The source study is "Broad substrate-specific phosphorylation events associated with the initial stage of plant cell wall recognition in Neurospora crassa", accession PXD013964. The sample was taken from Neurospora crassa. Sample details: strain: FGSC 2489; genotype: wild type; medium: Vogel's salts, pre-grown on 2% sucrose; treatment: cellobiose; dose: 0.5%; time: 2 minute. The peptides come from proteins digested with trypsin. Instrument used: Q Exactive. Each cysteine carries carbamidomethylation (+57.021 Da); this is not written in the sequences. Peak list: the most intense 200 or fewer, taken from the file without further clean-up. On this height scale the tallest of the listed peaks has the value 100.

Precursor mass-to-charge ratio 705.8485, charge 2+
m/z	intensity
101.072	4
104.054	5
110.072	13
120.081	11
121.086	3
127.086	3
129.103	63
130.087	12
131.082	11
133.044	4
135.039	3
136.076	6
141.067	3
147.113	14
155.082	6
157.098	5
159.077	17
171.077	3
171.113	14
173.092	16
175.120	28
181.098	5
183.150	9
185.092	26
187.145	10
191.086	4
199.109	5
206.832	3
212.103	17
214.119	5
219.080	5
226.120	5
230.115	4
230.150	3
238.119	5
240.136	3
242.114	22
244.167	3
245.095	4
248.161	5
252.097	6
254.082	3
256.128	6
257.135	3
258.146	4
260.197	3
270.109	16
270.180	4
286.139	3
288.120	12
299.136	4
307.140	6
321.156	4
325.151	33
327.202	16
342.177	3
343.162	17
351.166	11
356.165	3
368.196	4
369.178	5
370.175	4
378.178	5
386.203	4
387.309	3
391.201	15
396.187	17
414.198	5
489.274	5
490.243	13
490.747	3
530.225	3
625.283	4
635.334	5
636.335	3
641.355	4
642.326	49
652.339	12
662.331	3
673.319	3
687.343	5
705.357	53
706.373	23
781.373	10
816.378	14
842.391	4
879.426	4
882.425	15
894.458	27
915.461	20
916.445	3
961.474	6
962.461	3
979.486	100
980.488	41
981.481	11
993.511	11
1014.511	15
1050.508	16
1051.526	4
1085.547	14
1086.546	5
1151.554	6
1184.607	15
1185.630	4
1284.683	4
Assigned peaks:
y1: 175.120
y4: 489.274
y5: 652.339
y6: 781.373
y6++: 391.201
y7: 882.425
y8: 979.486
y8++: 490.243
y9: 1050.508
y10: 1151.554
y12++: 662.331
b2: 159.077
y8-H2O: 961.474
y8-NH3: 962.461
b2-H2O: 141.067
b3-H2O: 242.114
b4-H2O: 343.162
b5-H2O: 414.198
a2: 131.082
immonium Y: 136.076
y8++ iso1: 490.747
y8 iso1: 980.488
Peptide call: SATTAPTEYTNVR
Assignment confidence: secure
Mods: none
Chemical formula: C59H95N17O23
From protein: von Willebrand RING finger domain-containing protein (NCU07565, Q7S1Y8)
Order not shown by the fragments: T10-V12